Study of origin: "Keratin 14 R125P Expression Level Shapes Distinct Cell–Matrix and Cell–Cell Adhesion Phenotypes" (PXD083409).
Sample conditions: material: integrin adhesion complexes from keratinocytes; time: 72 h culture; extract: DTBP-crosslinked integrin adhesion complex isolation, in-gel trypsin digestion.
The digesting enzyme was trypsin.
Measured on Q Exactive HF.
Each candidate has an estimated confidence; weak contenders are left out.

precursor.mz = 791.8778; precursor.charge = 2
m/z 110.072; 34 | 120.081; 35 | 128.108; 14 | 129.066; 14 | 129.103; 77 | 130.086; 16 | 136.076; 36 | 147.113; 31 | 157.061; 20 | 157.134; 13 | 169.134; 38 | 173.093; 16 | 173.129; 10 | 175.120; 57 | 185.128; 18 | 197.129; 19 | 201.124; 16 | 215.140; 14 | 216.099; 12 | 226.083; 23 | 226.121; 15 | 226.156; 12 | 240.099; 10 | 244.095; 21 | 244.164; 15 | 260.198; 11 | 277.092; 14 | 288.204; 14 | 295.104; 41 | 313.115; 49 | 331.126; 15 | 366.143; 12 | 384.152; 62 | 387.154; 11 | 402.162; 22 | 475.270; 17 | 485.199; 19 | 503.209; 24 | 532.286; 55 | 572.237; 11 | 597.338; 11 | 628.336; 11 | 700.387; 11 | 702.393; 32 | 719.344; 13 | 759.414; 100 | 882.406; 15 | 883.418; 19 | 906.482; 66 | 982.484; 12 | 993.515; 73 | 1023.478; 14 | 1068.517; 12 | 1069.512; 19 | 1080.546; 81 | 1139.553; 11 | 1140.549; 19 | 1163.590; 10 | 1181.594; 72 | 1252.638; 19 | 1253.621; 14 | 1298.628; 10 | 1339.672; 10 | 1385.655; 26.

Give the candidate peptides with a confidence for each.
[Formyl]-QSSATSSFGGLGGGSVR [90%]

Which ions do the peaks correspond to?
120.081 = Imm-F | 129.066 = a1 | 157.061 = b1 | 173.093 = internal AT | 175.120 = y1 | 216.099 = a2 | 226.083 = b2-H2O | 244.095 = b2 | 313.115 = b3-H2O | 331.126 = b3 | 384.152 = b4-H2O | 402.162 = b4 | 485.199 = b5-H2O | 503.209 = b5 | 532.286 = y6 | 572.237 = b6-H2O | 702.393 = y8 | 759.414 = y9 | 906.482 = y10 | 993.515 = y11 | 1080.546 = y12 | 1163.590 = y13-H2O | 1181.594 = y13 | 1252.638 = y14 | 1339.672 = y15